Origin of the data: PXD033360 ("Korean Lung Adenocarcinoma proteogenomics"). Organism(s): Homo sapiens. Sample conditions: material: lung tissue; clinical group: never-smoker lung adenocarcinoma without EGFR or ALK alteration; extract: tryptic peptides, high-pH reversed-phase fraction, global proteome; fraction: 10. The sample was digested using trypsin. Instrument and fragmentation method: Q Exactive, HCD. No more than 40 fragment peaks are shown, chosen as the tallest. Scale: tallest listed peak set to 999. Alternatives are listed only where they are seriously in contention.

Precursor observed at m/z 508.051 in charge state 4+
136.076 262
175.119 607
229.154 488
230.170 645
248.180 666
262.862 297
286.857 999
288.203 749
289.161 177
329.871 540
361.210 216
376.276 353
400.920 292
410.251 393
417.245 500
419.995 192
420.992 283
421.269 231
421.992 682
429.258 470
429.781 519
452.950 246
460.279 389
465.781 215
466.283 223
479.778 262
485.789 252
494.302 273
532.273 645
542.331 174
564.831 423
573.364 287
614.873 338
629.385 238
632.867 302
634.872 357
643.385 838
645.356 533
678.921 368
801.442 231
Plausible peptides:
1) [TMT6plex]-RK[TMT6plex]DEIQGVIDEIR	99%
PTMs: a TMT 6/10/11-plex tag on the N-terminus and a TMT 6/10/11-plex tag on K2
Intensity explained: 58%
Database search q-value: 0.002
Protein's organism: Homo sapiens
Neutral mass: 2028.175 Da
Fragment matches: 175.12 is y1; 288.20 is y2; 417.25 is y3; 532.27 is y4; 645.36 is y5; 801.44 is y7; 429.78 is b3^2+; 286.86 is b3^3+; 494.30 is b4^2+; 329.87 is b4^3+; 614.87 is b6^2+; 410.25 is b6^3+; 643.39 is b7^2+; 429.26 is b7^3+; 421.27 is b3-NH3^2+; 485.79 is b4-NH3^2+; 542.33 is b5-NH3^2+; 634.87 is b7-NH3^2+; 230.17 is cleaved tag